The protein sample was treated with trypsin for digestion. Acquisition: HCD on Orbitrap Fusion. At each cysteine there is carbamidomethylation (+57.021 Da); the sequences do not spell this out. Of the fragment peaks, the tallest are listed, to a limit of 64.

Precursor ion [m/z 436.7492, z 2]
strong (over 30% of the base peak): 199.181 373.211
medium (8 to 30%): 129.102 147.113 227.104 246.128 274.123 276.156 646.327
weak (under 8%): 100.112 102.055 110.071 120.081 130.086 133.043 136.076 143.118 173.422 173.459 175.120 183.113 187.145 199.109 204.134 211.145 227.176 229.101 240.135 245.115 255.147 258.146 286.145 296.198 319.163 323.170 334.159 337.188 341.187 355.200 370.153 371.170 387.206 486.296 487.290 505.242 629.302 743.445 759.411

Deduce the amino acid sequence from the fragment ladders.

The precursor has m/z 436.7492 and charge 2+, which gives a neutral mass of 871.484 Da.

y ions, from the C-terminus, starting at water plus a proton (19.018):
y1 147.113: +128.095 = K
y2 276.156: +129.043 = E
y3 373.211: +97.055 = P
y4 486.296: +113.085 = L/I
y5 646.327: +160.031 = C(+57.02)
y6 759.411: +113.084 = L/I
Step from the last y ion to MH+: 113.08 = L/I

From a start of one proton (1.007), the b ions read from the N-terminal end:
b2 227.176: +226.169 = perhaps L/I + L/I
b3 387.206: +160.030 = C(+57.02)

Match = LICIPEK, mass (calc.) = 871.484 Da. Caveat: nothing in these steps tells L from I.

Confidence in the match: 0.99
Fragment assignments: {"373.211": "y3", "199.181": "a2", "246.128": "int IC-CO", "227.104": "int PE", "147.113": "y1", "646.327": "y5", "274.123": "int IC", "129.102": "y1-H2O", "276.156": "y2", "486.296": "y4", "199.109": "int PE-CO", "258.146": "y2-H2O", "130.086": "y1-NH3", "133.043": "imm C(cam)", "227.176": "b2", "355.200": "y3-H2O", "759.411": "y6", "387.206": "b3", "629.302": "y5-NH3", "102.055": "imm E", "211.145": "int IP"}